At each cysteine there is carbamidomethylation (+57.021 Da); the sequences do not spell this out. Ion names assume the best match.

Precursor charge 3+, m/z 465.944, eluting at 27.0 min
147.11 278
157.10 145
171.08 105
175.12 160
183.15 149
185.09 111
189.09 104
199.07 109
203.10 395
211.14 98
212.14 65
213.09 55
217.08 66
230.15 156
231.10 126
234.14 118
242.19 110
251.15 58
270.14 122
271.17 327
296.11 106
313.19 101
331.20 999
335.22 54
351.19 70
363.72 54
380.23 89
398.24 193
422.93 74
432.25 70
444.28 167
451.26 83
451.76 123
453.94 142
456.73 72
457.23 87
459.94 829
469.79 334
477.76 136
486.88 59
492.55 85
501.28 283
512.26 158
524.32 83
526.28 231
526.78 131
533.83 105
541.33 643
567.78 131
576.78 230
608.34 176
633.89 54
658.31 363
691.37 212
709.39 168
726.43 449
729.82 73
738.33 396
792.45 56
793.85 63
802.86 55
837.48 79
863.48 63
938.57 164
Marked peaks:
| m/z | ion |
|---|---|
| 147.11 | y1 |
| 157.10 | y3-H2O++ |
| 183.15 | int PL-CO |
| 185.09 | int PS |
| 189.09 | a2 |
| 199.07 | b2-H2O |
| 211.14 | int PL |
| 212.14 | int TK-H2O |
| 217.08 | b2 |
| 230.15 | int TK |
| 234.14 | y2 |
| 242.19 | int LK |
| 270.14 | int PAT |
| 271.17 | y5++ |
| 313.19 | y3-H2O |
| 331.20 | y3 |
| 335.22 | y6++ |
| 398.24 | int KPAT |
| 422.93 | y12+++ |
| 444.28 | y4 |
| 459.94 | p-H2O+++ |
| 469.79 | y9++ |
| 533.83 | y10++ |
| 541.33 | y5 |
| 608.34 | b6-H2O |
| 633.89 | y12++ |
| 709.39 | b7-H2O |
| 837.48 | b8-H2O |
| 938.57 | y9 |
Sequence: ESLKPATKPLPSK, secure, 99%
Modified residues: none; Cleavages seen: 10 of 12; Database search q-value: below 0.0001; Measured neutral mass: 1394.810 Da; Order taken from the database: P5-T7

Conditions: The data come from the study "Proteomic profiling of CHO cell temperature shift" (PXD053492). The biological source of the sample is Cricetulus griseus. Conditions of this sample: strain: CHO-K1 (monoclonal antibody producing); material: cells; medium: SFM-II; treatment: temperature shift to 31 °C. Proteolytic enzyme: trypsin. The spectra come from Orbitrap Eclipse, and fragmentation was by HCD.